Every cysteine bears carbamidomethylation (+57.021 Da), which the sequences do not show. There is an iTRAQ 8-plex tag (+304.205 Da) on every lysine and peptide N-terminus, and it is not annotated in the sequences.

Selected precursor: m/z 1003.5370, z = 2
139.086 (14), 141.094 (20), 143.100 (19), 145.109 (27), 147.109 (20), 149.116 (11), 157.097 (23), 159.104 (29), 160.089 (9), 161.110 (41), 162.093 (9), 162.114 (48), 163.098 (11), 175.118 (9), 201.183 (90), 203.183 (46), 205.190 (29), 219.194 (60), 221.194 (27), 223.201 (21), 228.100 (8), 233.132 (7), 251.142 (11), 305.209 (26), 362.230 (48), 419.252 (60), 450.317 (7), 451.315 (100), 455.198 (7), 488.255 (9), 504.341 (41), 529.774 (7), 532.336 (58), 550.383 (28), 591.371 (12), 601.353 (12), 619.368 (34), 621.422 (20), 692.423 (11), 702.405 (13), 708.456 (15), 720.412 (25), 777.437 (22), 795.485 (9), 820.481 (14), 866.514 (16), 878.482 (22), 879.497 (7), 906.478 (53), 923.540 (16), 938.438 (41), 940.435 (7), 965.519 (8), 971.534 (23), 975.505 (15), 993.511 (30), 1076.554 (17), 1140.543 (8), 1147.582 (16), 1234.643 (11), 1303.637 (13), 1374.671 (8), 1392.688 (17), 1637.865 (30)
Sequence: GGLSTGESM(+15.99)ASSAVK, secure, 99%
Modified residues: oxidation on M9
Chemical formula: C69[13C]14H144N22[15N]2O30S
Bonds covered: 14 of 14
Protein: Pyruvate kinase (PK4, Q2TSW7)
Protein's organism: Phaeodactylum tricornutum
Neutral mass: 2005.059 Da
Residues the ladder does not order: none
Fragment annotation: 305.209 -> whole tag, 362.230 -> b1, 419.252 -> b2, 451.315 -> y1, 504.341 -> a3, 532.336 -> b3, 550.383 -> y2, 591.371 -> a4, 601.353 -> b4-18, 619.368 -> b4, 621.422 -> y3, 692.423 -> a5, 702.405 -> b5-18, 708.456 -> y4, 720.412 -> b5, 777.437 -> b6, 795.485 -> y5, 866.514 -> y6, 878.482 -> a7, 906.478 -> b7, 965.519 -> a8, 971.534 -> parent-64^2, 975.505 -> b8-18, 993.511 -> b8, 1140.543 -> b9, 1147.582 -> b10-64, 1392.688 -> b13-64

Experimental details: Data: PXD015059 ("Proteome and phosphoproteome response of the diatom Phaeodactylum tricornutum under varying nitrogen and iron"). Organism(s): Phaeodactylum tricornutum. Recorded for this sample: material: cells. The sample was digested using trypsin. Mass spectrometer: LTQ Orbitrap Velos.